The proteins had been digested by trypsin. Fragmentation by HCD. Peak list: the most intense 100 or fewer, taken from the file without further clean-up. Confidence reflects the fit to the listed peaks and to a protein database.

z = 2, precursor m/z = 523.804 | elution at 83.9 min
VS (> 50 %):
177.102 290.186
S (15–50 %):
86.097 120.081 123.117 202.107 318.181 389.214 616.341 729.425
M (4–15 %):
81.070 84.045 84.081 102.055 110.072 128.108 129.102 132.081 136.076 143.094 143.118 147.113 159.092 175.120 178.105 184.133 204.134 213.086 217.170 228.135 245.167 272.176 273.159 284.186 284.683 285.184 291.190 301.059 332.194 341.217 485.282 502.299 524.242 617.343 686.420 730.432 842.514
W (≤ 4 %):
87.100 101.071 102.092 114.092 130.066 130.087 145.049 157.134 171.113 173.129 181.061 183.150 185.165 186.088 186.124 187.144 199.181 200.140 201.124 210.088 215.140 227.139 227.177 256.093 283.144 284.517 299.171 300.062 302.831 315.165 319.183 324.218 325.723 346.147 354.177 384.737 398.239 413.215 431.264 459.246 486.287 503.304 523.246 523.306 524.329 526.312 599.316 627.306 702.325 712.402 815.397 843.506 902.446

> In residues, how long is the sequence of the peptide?
9 residues long.

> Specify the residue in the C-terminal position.
Lysine (K).

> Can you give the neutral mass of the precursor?
With 1.00728 as the proton mass, (m/z − 1.00728) × 2 = 1045.593 Da.

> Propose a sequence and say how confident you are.
[Carbamidomethyl]-FLINLGQGK, 85%

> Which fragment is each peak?
177.102 -> a1 | 290.186 -> a2 | 86.097 -> immonium L/I | 729.425 -> y7 | 616.341 -> y6 | 120.081 -> immonium F | 389.214 -> y4 | 318.181 -> b2 | 502.299 -> y5 | 291.190 -> a2 iso1 | 730.432 -> y7 iso1 | 129.102 -> y1-H2O | 84.081 -> immonium K-NH3 | 204.134 -> y2 | 842.514 -> y8 | 228.135 -> int. IN | 143.118 -> int. LG-CO | 147.113 -> y1 | 178.105 -> a1 iso1 | 332.194 -> y3 | 84.045 -> immonium Q-NH3 | 341.217 -> int. LIN | 617.343 -> y6 iso1 | 199.181 -> int. LI-CO | 130.087 -> y1-NH3 | 599.316 -> y6-NH3 | 315.165 -> y3-NH3 | 712.402 -> y7-NH3 | 398.239 -> int. INLG | 319.183 -> b2 iso1 | 200.140 -> int. IN-CO | 101.071 -> immonium Q | 431.264 -> b3 | 171.113 -> int. LG | 87.100 -> immonium L/I iso1 | 299.171 -> int. LGQ | 503.304 -> y5 iso1 | 227.177 -> int. LI | 186.088 -> int. GQ | 413.215 -> int. NLGQ | 186.124 -> y2-H2O

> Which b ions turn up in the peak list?
b2 and b3.

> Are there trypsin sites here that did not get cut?
None present.

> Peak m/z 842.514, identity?
Peak m/z 842.514 -> y8: the last 8 residues (LINLGQGK), charge 1+.

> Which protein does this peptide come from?
Galectin-2 (Lgals2, Q9CQW5), residues 31 to 39.